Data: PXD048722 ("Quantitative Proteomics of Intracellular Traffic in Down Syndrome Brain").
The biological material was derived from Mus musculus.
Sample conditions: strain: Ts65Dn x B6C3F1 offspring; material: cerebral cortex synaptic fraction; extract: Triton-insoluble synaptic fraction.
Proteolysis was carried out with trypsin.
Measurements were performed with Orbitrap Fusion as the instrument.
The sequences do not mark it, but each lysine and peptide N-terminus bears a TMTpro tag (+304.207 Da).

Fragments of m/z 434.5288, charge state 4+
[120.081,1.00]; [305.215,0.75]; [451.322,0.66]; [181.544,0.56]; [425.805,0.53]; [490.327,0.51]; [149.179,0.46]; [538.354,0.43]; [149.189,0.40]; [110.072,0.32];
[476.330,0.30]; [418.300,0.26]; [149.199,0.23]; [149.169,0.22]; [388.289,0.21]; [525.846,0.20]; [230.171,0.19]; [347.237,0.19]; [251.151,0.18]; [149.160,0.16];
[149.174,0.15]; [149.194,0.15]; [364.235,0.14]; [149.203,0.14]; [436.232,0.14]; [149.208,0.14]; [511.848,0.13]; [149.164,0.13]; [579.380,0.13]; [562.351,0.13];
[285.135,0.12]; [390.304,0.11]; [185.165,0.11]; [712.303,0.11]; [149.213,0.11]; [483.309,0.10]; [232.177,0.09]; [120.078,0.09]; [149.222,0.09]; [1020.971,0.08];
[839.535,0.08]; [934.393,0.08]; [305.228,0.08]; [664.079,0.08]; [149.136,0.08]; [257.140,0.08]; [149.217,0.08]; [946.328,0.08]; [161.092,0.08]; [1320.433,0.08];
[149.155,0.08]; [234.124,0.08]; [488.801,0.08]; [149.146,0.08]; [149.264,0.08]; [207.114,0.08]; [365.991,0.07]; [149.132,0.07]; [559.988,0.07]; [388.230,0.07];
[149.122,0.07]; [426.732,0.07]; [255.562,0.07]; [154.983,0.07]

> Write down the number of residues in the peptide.
Its length is 7 residues.

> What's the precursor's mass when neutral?
First m/z − 1.00728, then × 4: 1734.086 Da.

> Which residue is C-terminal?
That is lysine (K).

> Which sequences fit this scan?
- LKEAFSK (confidence 99%)

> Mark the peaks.
451.322 = y1+ +K, 538.354 = y2+ +S, 418.300 = b1+ +L, 425.805 = b2++ +K, 490.327 = b3++ +E, 525.846 = b4++ +A, 390.304 = a1+, 120.081 = imm F, 305.215 = intact tag

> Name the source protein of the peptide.
Aquaporin-4 (Aqp4, P55088), residues 262 to 268.

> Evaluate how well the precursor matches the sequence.
Computed m/z 434.5288, giving 0.0 ppm error.

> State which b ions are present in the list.
b1, b2, b3 and b4.

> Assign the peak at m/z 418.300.
That peak, m/z 418.300, is b1+: the first residue (L), charge 1+.